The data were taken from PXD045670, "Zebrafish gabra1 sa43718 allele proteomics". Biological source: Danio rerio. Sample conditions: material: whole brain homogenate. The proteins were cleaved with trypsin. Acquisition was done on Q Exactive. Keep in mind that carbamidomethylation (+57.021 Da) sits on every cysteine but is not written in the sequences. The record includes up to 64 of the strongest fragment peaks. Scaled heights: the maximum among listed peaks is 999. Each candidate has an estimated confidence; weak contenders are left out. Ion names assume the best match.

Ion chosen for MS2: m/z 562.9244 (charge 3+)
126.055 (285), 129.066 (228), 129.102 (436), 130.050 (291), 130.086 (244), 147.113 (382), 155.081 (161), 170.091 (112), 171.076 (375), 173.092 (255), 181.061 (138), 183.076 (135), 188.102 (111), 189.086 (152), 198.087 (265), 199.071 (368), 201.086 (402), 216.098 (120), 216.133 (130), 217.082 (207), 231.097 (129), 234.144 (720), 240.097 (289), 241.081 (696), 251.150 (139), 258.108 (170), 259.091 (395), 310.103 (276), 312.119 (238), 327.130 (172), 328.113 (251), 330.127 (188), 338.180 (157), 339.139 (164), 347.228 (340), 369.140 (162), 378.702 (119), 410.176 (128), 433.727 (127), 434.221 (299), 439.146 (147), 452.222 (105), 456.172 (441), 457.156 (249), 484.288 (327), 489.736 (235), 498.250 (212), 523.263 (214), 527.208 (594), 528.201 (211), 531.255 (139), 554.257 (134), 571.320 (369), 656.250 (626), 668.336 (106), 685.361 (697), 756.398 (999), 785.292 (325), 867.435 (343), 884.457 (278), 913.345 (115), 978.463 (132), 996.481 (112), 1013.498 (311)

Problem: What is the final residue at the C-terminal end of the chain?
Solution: Lysine [K].

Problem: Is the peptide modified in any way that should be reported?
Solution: No.

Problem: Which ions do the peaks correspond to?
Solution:
  147.11 y1 +K
  234.14 y2 +S
  347.23 y3 +L
  484.29 y4 +H
  571.32 y5 +S
  685.36 y6 +N
  756.40 y7 +A
  378.70 y7^2
  884.46 y8 +Q
  1013.50 y9 +E
  216.10 b2 +QS
  129.10 y1-H2O
  130.09 y1-NH3
  216.13 y2-H2O
  668.34 y6-NH3
  867.44 y8-NH3
  433.73 y8-H2O^2
  434.22 y8-NH3^2
  996.48 y9-NH3
  498.25 y9-H2O^2
  198.09 b2-H2O
  199.07 b2-NH3
  327.13 b3-H2O
  328.11 b3-NH3
  456.17 b4-H2O
  457.16 b4-NH3
  527.21 b5-H2O
  656.25 b6-H2O
  785.29 b7-H2O
  913.35 b8-H2O
  188.10 a2
  173.09 internal-EA-CO
  183.08 internal-EA-H2O
  189.09 internal-SE-CO
  201.09 internal-EA
  217.08 internal-SE
  231.10 internal-EE-CO
  240.10 internal-EQ-H2O
  241.08 internal-EE-H2O
  251.15 internal-HL
  258.11 internal-EQ
  259.09 internal-EE
  312.12 internal-EEA-H2O
  330.13 internal-EEA
  338.18 internal-SHL
  339.14 internal-NSH
  410.18 internal-ANSH
  452.22 internal-NSHL

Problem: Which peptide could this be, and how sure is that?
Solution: QSEEAEEQANSHLSK, confident